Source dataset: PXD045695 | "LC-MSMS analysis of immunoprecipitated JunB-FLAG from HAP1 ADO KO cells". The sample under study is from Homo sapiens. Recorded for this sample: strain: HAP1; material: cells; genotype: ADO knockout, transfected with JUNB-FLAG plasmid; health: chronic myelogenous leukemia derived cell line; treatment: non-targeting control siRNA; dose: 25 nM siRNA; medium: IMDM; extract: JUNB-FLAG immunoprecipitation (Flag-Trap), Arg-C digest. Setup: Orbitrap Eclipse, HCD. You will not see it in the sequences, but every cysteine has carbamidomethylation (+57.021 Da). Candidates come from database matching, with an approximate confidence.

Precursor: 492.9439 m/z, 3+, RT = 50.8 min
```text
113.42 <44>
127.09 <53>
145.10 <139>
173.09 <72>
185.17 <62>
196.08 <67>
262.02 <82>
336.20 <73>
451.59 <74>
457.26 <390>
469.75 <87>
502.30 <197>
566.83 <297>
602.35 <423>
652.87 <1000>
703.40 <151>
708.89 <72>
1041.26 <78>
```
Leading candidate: ATTAELLREGFLR [good]
PTMs: none
Calculated monoisotopic mass: 1475.8096 Da
Mass error: +0.2 ppm
From protein: Mitogen-activated protein kinase kinase kinase 15 (MAP3K15, Q6ZN16)
Taxon: Homo sapiens
Neutral mass: 1475.810 Da
Fragment annotation:
* 502.30 = y8^2
* 566.83 = y9^2
* 602.35 = y10^2
* 652.87 = y11^2
* 703.40 = y12^2
* 173.09 = b2
* 145.10 = a2